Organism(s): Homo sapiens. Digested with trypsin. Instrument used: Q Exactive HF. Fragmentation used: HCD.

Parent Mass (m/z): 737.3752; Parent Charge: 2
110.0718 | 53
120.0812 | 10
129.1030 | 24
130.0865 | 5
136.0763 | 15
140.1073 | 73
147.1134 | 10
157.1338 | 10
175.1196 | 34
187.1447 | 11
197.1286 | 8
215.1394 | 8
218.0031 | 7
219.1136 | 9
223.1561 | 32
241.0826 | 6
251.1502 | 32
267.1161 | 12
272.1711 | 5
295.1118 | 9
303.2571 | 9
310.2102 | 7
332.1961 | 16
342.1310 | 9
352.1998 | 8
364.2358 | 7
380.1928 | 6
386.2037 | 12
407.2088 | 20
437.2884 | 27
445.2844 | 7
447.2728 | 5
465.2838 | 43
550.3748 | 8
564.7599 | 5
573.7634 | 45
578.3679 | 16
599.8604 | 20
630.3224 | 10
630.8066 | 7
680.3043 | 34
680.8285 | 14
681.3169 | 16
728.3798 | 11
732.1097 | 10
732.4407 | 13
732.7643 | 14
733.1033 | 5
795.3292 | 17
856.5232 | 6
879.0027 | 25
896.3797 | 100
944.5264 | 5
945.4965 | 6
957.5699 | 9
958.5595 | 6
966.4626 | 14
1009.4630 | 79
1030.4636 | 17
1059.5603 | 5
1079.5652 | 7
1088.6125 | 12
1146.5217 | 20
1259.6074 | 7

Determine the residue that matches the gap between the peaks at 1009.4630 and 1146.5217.
That is a gap of 137.0587, so it matches histidine (H) (residue mass 137.0589).

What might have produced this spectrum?
ITLHITDASDMTR
Confidence in the match: high

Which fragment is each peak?
110.0718  H immonium
175.1196  y1
187.1447  a2
197.1286  b2-H2O
215.1394  b2
223.1561  int. LH-CO
251.1502  int. LH
310.2102  b3-H2O
352.1998  int. TLH
364.2358  int. LHI
407.2088  y3
437.2884  a4
447.2728  b4-H2O
465.2838  b4
550.3748  a5
564.7599  y10-H2O 2+
573.7634  y10 2+
578.3679  b5
680.3043  y6
680.8285  y12 2+
795.3292  y7
896.3797  y8
1009.4630  y9
1146.5217  y10
1259.6074  y11

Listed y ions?
y1, y3, y6, y7, y8, y9, y10, y11 and y12.

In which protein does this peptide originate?
Zinc finger protein ZPR1 (ZPR1, O75312), residues 311 to 323.

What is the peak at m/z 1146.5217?
m/z 1146.5217 = y10; the last 10 residues (HITDASDMTR), charge 1+.

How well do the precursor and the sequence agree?
From the calculated m/z, 737.3719, an error of +4.4 ppm follows.